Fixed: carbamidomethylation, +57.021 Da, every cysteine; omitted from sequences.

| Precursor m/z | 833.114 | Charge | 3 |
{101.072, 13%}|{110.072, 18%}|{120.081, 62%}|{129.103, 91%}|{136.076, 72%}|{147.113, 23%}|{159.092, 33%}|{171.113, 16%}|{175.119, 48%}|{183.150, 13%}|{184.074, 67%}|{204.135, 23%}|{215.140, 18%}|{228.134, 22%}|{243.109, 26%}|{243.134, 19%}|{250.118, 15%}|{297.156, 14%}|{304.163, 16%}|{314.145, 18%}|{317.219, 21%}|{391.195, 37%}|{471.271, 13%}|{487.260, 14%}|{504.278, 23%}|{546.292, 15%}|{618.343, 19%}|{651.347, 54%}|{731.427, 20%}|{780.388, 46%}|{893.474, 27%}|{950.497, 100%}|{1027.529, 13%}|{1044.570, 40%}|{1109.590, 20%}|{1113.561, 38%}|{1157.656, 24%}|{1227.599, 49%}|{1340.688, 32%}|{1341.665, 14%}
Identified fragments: y1 +R (175.119); y2 +E (304.163); y3 +S (391.195); y4 +L (504.278); y5 +F (651.347); y6 +E (780.388); y7 +L (893.474); y8 +G (950.497); y9 +Y (1113.561); y10 +N (1227.599); y11 +I (1340.688); b4 (471.271); b5 +F (618.343); b6 +L (731.427); b8^2 +NQ (487.260); b9 +A (1044.570); b10 +I (1157.656); b9-17 (1027.529); GL internal (171.113); LE-28 internal (215.140); LN internal (228.134); NQ internal (243.109); LE internal (243.134); NQA internal (314.145); immonium Q (101.072); immonium F (120.081); immonium Y (136.076); immonium W (159.092)
Possible sequences:
* KWGVFLNQAIINYGLEFLSER (99%)
Backbone bonds with an ion: 16 of 20
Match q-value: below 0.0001
Taxon: Neurospora crassa
Precursor neutral mass: 2496.320 Da
Order not fixed by the main ion series: K1-V4, N7-Q8

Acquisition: The sample is from Neurospora crassa. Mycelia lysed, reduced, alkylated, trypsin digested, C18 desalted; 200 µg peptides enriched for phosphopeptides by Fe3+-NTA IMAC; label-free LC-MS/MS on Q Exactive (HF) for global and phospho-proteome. Experimental condition: strain: FGSC 2489; genotype: wild type; medium: Vogel's salts, pre-grown on 2% sucrose; treatment: D-galacturonic acid + L-rhamnose; dose: 1 mM each; time: 2 minute. Peptides were generated by digestion with trypsin.